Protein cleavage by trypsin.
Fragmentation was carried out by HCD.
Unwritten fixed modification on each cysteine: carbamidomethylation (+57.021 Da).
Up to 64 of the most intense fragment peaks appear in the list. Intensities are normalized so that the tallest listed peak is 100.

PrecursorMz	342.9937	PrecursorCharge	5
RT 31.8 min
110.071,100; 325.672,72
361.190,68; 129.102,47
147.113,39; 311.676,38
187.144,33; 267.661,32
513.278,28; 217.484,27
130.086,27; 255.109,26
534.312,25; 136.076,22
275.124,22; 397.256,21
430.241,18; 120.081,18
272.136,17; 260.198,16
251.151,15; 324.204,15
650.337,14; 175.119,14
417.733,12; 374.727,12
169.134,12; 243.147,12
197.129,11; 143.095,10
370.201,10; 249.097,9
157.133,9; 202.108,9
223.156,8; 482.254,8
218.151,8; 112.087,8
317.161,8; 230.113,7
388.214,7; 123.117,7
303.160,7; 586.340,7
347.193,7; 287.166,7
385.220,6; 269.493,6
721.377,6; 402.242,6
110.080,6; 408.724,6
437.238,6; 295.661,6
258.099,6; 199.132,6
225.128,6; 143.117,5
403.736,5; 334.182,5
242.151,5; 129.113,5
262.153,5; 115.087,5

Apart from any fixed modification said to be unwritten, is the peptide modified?
Negative.

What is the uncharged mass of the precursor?
1709.932 Da, where the mass equals 5 times (m/z − 1.00728).

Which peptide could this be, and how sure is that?
DRIQHALETIHHLK
Reliability: almost certain
Alternative assignments: n/a

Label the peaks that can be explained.
H immonium 110.07
b5^2 325.67
b6^2 361.19
y1-H2O 129.10
y1 147.11
y4^2 267.66
b4 513.28
y1-NH3 130.09
b2-NH3 255.11
y4 534.31
int HH 275.12
y3 397.26
y7-H2O^2 430.24
b2 272.14
y2 260.20
int IH 251.15
y5^2 324.20
b5 650.34
b7^2 417.73
y6^2 374.73
int IH-CO 223.16
b8^2 482.25
R-NH3 immonium 112.09
b5-NH3^2 317.16
b3 385.22
b6 721.38
b7-H2O^2 408.72
y3^2 199.13
int IQ 242.15
R immonium 129.11